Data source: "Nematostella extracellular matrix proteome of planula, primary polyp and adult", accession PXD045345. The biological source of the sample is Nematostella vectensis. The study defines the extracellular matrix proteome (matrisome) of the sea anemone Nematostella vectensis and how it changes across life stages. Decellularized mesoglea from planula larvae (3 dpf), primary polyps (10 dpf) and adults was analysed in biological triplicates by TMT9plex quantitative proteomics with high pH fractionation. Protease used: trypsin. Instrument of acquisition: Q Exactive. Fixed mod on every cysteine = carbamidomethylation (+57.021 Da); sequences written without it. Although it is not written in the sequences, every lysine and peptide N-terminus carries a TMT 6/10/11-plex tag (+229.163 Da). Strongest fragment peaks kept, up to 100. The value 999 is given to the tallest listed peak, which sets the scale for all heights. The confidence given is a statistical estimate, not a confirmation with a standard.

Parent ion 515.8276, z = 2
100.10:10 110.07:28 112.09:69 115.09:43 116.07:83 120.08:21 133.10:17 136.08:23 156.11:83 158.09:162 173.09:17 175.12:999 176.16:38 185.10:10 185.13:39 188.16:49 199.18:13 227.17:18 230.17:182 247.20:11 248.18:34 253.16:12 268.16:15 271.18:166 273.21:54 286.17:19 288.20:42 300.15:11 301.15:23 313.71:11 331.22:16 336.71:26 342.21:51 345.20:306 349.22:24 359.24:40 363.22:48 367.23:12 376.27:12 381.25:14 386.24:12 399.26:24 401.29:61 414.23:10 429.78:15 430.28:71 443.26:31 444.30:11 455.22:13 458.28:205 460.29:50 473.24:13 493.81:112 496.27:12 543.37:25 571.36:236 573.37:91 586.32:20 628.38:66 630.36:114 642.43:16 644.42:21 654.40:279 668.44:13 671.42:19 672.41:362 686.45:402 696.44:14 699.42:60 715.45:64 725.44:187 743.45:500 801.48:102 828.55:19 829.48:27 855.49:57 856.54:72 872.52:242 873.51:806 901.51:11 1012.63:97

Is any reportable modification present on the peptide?
No modification to report.

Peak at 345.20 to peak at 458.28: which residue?
Delta = 113.08; match: leucine or isoleucine (L/I) (residue mass 113.08).

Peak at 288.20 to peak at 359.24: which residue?
The observed gap, 71.04, agrees with the residue mass of alanine (A), 71.04.

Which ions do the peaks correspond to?
175.12 y1 | 288.20 y2 | 359.24 y3 | 460.29 y4 | 573.37 y5 | 686.45 y6 | 345.20 b1 | 458.28 b2 | 571.36 b3 | 672.41 b4 | 743.45 b5 | 856.54 b6 | 158.09 y1-17 | 271.18 y2-17 | 342.21 y3-17 | 443.26 y4-17 | 668.44 y6-18 | 654.40 b4-18 | 725.44 b5-18 | 430.28 a2 | 543.37 a3 | 644.42 a4 | 715.45 a5 | 173.09 int(TA) | 185.13 int(AI) | 199.18 int(IL-28) | 227.17 int(IL) | 268.16 int(LTA-18) | 286.17 int(LTA) | 399.26 int(ILTA) | 112.09 immonium R-17 | 230.17 whole tag

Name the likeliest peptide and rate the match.
1. DILTAIR 99%

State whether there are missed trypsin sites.
The peptide contains none.

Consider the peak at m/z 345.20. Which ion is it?
The identity of the m/z 345.20 peak is b1: the first residue (D), charge 1+.